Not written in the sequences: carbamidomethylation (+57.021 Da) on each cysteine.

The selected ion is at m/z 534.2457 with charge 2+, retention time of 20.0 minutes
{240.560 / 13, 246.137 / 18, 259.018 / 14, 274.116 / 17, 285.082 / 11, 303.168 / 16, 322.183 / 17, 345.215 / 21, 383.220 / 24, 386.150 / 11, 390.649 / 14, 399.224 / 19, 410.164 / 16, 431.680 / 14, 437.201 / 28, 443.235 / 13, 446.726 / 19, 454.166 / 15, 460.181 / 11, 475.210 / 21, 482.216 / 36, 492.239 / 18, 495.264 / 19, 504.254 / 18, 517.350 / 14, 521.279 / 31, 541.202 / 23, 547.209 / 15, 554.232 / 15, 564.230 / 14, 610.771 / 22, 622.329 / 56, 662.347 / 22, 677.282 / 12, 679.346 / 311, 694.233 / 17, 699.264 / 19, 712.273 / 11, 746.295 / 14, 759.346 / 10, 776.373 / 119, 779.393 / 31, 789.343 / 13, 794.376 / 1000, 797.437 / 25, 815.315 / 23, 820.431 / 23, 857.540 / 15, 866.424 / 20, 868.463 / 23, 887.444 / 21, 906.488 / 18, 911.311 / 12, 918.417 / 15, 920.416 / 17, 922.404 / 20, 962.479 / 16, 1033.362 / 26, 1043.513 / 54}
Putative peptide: SWDGTQAFR
Estimated probability: 99%
Formula: C47H66N14O15
Intensity explained: 60%
Protein match: Amine oxidase (PDIGIT_LOCUS4924, A0A9W4U956)
Taxon: Periconia digitata
Cleavage: one end was not made by the enzyme
Peak labels: b2 at 274.116; y2 at 322.183; int. WDGT at 460.181; y8-NH3^2 at 482.216; y4-NH3 at 504.254; y4 at 521.279; b5 at 547.209; y5 at 622.329; y6 at 679.346; y7 at 794.376

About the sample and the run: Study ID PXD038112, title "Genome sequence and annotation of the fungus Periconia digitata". The sample was taken from Periconia digitata. Recorded for this sample: strain: Y3 (CNCM I-4278); material: mycelium. Digestion was done with trypsin. Note that the instrument was timsTOF Pro.